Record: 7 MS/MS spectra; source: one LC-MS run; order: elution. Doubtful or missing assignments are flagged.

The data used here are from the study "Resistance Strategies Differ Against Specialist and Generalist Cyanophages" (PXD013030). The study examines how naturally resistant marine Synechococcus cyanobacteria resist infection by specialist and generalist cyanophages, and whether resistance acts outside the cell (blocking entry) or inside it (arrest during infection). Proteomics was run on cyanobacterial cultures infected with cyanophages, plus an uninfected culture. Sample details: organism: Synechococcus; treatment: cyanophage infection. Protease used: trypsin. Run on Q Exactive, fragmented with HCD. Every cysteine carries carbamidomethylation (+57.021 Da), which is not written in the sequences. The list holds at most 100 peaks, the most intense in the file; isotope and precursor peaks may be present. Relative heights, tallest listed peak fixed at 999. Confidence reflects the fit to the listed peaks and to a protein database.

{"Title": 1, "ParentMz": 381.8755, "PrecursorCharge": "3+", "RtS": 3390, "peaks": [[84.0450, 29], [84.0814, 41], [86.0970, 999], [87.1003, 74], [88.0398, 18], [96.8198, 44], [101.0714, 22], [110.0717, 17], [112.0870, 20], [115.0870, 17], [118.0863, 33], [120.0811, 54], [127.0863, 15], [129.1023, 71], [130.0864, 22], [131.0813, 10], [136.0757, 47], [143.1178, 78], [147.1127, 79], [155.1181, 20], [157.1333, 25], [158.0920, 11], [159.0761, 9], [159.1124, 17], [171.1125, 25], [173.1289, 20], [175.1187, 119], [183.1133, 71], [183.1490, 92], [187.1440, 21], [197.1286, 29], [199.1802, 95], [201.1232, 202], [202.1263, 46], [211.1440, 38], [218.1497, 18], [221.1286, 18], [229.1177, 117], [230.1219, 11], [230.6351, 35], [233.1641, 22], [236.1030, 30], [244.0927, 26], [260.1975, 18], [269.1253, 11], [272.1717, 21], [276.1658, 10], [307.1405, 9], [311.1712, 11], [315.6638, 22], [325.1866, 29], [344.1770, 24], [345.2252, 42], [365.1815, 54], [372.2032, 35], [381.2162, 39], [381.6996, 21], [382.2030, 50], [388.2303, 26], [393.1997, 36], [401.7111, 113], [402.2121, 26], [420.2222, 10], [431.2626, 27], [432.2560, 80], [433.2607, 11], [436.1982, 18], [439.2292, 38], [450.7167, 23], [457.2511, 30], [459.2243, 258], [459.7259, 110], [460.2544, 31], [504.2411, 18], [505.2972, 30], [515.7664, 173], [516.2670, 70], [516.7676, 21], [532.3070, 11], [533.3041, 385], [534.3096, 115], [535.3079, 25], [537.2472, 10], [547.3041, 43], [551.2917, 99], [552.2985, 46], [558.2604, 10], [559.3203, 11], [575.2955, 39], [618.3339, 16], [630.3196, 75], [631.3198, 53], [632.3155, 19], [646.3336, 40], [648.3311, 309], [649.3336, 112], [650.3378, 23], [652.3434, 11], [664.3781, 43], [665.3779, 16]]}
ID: LIDQVDRER, 90%
Assigned peaks: 84.0450 -> immonium E-H2O, 86.0970 -> immonium L/I, 87.1003 -> immonium L/I isotope, 88.0398 -> immonium D, 101.0714 -> immonium Q, 112.0870 -> immonium R-NH3, 158.0920 -> y1-NH3, 175.1187 -> y1, 199.1802 -> a2, 230.6351 -> y3 2+, 393.1997 -> y6-NH3 2+, 401.7111 -> y6 2+, 402.2121 -> y6 2+ isotope, 459.2243 -> y7 2+, 459.7259 -> y7 2+ isotope, 515.7664 -> y8 2+, 516.2670 -> y8 2+ isotope, 516.7676 -> y8 2+ 2nd isotope, 558.2604 -> y4-NH3

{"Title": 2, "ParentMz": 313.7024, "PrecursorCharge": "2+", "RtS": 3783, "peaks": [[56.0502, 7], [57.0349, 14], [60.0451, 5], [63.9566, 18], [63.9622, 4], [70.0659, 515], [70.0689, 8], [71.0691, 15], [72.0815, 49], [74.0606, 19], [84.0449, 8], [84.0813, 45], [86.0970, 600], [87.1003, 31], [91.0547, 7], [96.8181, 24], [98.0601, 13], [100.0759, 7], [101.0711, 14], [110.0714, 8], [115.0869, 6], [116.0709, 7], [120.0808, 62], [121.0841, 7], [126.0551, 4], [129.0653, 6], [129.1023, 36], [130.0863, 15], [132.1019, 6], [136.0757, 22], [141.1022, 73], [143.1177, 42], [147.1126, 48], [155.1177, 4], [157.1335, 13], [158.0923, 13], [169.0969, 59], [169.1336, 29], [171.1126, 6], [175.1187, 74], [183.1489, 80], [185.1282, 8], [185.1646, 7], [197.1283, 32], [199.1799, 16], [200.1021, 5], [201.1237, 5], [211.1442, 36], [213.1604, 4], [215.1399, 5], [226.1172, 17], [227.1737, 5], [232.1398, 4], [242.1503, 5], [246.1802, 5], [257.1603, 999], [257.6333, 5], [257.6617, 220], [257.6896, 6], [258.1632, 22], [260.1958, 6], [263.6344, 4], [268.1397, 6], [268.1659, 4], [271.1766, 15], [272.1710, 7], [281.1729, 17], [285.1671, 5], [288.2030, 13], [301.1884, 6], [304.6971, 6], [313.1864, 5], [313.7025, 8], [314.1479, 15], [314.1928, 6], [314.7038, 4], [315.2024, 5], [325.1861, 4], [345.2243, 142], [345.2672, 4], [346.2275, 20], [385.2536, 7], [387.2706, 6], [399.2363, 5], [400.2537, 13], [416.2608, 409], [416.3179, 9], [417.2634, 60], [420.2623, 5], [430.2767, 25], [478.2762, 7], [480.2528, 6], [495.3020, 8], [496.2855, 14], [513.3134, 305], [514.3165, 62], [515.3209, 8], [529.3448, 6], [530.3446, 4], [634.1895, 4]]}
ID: unassigned

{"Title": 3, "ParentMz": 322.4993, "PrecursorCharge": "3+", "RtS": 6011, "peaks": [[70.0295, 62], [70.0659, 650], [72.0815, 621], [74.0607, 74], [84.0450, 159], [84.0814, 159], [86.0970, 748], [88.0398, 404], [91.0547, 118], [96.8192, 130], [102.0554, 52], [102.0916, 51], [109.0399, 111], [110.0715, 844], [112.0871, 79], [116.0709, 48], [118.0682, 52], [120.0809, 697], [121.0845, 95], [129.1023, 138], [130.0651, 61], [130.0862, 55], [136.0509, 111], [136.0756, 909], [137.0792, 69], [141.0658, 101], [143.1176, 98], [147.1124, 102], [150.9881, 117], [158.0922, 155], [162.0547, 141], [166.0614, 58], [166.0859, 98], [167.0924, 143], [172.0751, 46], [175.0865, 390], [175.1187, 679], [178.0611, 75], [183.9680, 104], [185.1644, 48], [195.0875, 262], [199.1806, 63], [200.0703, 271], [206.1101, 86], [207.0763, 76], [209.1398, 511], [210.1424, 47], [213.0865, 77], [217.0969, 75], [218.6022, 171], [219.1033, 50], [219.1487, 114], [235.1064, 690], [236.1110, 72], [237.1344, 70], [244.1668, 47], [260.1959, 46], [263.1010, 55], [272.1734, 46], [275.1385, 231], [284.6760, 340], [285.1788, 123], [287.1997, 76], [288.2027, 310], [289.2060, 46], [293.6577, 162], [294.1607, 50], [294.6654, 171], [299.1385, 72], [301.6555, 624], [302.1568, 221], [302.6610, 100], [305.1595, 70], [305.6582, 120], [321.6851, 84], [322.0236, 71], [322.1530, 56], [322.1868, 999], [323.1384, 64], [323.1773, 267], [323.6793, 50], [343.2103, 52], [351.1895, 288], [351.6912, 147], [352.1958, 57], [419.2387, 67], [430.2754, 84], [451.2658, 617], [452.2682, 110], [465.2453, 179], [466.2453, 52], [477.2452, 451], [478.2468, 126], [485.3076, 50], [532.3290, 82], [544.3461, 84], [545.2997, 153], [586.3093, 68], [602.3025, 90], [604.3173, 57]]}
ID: none found

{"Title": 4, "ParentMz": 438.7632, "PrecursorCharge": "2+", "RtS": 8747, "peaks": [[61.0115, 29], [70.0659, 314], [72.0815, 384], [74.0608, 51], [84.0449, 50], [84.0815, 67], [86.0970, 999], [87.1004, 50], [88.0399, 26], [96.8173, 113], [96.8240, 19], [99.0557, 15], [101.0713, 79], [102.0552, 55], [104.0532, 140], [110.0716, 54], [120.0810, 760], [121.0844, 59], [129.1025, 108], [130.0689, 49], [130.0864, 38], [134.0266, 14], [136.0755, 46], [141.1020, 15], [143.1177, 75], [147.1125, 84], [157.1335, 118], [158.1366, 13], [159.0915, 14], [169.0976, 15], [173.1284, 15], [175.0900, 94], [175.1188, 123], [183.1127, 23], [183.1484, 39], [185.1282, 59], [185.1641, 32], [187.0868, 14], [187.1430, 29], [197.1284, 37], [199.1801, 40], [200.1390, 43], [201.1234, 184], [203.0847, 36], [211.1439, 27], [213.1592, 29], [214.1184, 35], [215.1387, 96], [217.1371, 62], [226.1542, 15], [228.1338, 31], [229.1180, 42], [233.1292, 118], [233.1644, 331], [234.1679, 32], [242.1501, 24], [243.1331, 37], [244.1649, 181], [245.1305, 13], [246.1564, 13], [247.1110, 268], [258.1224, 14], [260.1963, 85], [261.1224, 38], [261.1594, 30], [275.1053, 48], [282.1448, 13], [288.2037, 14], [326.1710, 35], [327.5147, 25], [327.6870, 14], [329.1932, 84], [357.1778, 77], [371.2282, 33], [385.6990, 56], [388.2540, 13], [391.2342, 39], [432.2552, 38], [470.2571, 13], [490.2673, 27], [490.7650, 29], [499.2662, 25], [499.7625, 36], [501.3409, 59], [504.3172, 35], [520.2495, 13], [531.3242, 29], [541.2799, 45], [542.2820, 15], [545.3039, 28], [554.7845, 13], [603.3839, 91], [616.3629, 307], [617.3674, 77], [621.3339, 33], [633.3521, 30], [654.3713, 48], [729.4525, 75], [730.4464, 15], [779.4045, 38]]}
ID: FLDLQLK, 95%
Assigned peaks: 84.0449 -> immonium Q-NH3, 84.0815 -> immonium K-NH3, 86.0970 -> immonium L/I, 87.1004 -> immonium L/I isotope, 88.0399 -> immonium D, 101.0713 -> immonium Q, 120.0810 -> immonium F, 121.0844 -> immonium F isotope, 129.1025 -> y1-H2O, 130.0864 -> y1-NH3, 147.1125 -> y1, 233.1644 -> a2, 234.1679 -> a2 isotope, 260.1963 -> y2, 261.1594 -> b2, 357.1778 -> int. DLQ, 371.2282 -> y3-NH3, 388.2540 -> y3, 470.2571 -> int. LDLQ, 501.3409 -> y4, 616.3629 -> y5, 617.3674 -> y5 isotope, 729.4525 -> y6

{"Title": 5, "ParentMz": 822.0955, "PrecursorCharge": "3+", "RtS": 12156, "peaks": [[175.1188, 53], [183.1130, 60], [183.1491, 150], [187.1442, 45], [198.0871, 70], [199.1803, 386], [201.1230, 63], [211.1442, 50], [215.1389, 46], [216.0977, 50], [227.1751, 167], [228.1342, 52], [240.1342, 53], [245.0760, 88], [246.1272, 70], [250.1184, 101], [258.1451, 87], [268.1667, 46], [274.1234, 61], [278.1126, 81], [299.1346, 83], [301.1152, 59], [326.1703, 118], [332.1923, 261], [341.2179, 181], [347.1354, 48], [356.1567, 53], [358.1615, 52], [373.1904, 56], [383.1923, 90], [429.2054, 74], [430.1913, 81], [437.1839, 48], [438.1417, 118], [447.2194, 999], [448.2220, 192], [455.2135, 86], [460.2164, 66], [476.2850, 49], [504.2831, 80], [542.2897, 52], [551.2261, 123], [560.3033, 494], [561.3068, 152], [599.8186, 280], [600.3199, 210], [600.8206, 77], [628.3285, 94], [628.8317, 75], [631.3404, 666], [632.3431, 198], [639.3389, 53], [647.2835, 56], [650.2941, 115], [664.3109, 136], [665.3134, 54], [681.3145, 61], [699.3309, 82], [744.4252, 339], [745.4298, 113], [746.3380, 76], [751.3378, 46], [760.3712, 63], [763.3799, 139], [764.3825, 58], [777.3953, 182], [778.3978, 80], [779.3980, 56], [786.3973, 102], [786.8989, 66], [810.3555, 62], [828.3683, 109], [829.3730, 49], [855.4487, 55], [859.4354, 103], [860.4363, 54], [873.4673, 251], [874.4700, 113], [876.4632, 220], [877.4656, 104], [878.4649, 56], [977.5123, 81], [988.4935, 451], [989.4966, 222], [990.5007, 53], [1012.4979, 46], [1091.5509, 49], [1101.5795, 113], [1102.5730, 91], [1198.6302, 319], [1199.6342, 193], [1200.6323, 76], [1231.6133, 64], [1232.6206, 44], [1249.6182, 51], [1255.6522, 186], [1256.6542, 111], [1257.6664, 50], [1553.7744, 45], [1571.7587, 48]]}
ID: not identified

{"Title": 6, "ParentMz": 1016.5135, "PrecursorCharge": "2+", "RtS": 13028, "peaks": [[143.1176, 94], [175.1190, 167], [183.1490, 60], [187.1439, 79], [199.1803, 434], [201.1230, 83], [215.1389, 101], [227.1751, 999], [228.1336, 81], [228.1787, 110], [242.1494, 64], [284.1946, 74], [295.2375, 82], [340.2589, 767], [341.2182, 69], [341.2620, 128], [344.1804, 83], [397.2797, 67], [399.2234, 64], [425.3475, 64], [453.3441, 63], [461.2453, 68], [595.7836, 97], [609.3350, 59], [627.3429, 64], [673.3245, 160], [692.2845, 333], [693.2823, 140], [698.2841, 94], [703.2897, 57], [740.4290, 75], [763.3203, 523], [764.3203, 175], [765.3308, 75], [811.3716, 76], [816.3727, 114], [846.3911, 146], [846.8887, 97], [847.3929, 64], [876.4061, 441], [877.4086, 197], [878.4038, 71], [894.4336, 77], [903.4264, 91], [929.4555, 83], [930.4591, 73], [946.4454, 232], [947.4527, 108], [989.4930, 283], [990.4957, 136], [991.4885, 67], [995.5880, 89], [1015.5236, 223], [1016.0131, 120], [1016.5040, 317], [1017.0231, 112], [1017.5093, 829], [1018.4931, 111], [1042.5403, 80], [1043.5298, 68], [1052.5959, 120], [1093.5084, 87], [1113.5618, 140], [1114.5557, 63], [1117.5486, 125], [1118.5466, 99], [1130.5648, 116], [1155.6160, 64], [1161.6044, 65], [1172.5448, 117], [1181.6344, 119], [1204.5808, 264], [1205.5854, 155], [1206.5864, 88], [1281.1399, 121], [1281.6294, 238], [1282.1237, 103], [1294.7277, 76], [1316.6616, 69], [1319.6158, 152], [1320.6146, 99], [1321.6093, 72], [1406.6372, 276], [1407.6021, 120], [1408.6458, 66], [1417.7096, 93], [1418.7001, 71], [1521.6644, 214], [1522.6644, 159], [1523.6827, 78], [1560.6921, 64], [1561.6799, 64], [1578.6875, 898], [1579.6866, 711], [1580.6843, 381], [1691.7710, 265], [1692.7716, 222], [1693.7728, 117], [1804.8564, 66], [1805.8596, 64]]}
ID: none found

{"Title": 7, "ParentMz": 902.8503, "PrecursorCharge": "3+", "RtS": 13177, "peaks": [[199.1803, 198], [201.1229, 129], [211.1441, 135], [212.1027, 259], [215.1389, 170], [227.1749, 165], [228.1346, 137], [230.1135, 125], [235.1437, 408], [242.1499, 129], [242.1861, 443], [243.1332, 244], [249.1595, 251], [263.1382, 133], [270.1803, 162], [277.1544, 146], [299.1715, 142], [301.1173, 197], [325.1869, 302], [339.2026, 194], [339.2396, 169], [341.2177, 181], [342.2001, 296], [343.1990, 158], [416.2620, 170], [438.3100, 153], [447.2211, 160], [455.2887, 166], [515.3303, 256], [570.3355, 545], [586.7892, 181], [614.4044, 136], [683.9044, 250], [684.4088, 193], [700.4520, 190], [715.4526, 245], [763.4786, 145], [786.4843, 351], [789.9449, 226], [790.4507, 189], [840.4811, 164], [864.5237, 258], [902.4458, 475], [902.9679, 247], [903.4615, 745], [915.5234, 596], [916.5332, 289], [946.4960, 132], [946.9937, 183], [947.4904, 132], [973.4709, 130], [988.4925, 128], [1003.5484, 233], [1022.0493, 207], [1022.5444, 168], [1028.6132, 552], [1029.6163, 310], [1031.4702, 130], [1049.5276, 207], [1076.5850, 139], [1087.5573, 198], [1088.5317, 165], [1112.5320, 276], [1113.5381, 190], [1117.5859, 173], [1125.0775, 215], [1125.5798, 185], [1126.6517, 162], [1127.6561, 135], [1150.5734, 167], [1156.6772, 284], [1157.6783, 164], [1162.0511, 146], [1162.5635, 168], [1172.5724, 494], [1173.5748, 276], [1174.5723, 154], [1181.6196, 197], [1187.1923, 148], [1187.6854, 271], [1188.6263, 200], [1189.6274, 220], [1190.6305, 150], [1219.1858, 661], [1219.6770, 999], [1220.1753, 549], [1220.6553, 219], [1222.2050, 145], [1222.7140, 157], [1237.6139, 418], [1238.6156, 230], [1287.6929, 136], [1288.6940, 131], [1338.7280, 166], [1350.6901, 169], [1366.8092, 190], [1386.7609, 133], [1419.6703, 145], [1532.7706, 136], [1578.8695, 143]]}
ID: not identified
Several fragments fit a peptide of similar m/z: YVPLKVPEVTPDPLQLEATVVLQR (3+), giving 263.1382 -> b2, 416.2620 -> y3, 515.3303 -> y4, 786.4843 -> y7, 915.5234 -> y8, 1028.6132 -> y9, 1126.6517 -> b10, 1338.7280 -> b12, 1366.8092 -> y12